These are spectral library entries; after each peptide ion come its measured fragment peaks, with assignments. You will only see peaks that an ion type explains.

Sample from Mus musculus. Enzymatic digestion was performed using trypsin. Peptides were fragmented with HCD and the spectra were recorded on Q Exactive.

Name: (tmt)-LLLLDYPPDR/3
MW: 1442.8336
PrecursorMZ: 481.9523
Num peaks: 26
112.087 3 Imm-R-NH3
136.076 100 Imm-Y
158.092 3 y1-NH3
175.119 53 y1
213.087 4 internal-PD
229.118 5 internal-LD
230.170 21 cleaved tag
242.629 20 y4++
273.119 6 y2-NH3
290.145 4 y2
310.139 3 internal-PPD
315.259 13 a1
343.254 42 b1
370.171 8 y3-NH3
387.198 36 y3
428.343 7 a2
456.337 68 b2
466.240 6 y4-H2O
467.223 8 y4-NH3
484.251 45 y4
541.427 6 a3
569.421 52 b3
647.313 19 y5
682.505 8 b4
762.341 6 y6
797.532 37 b5
Match confidence: near certain

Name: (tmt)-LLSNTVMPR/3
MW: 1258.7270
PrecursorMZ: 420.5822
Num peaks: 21
104.053 22 Imm-M
112.087 8 Imm-R-NH3
158.092 19 y1-NH3
175.119 100 y1
229.100 12 internal-MP
230.170 64 cleaved tag
255.145 56 y2-NH3
272.171 83 y2
315.259 30 a1
343.254 93 b1
386.185 10 y3-NH3
403.211 94 y3
456.337 70 b2
502.280 48 y4
525.359 26 b3-H2O
543.369 43 b3
603.327 10 y5
629.416 9 a4
657.412 37 b4
740.448 11 b5-H2O
758.459 10 b5
Match confidence: near certain

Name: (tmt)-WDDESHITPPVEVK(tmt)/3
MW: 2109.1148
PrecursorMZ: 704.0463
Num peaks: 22
110.071 100 Imm-H
169.133 12 internal-PV-CO
197.128 7 internal-PV
230.170 37 cleaved tag
338.182 7 internal-SHI
376.275 25 y1
400.757 11 y5++
449.283 31 y6++
475.343 16 y2
491.216 6 b6-H2O++
500.221 15 b6++
604.385 22 y3
646.302 15 b3
775.344 15 b4
800.506 23 y5
834.379 7 a5
844.365 12 b5-H2O
862.376 39 b5
897.559 22 y6
971.440 7 a6
998.607 7 y7
999.435 13 b6
Match confidence: near certain

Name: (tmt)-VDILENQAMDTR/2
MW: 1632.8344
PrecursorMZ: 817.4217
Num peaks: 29
112.087 3 Imm-R-NH3
158.092 6 y1-NH3
175.119 16 y1
230.170 41 cleaved tag
243.108 3 internal-NQ
258.156 2 y2-H2O
259.140 7 y2-NH3
276.166 100 y2
301.243 13 a1
314.145 2 internal-NQA
329.238 11 b1
374.166 2 y3-NH3
391.192 2 y3
444.265 43 b2
529.354 3 a3
557.348 17 b3
593.270 2 y5
670.432 16 b4
771.480 2 a5
799.474 14 b5
835.371 7 y7
913.517 7 b6
964.412 4 y8
1041.576 6 b7
1077.497 6 y9
1112.612 5 b8
1190.582 13 y10
1305.608 9 y11
1358.681 9 b10
Match confidence: near certain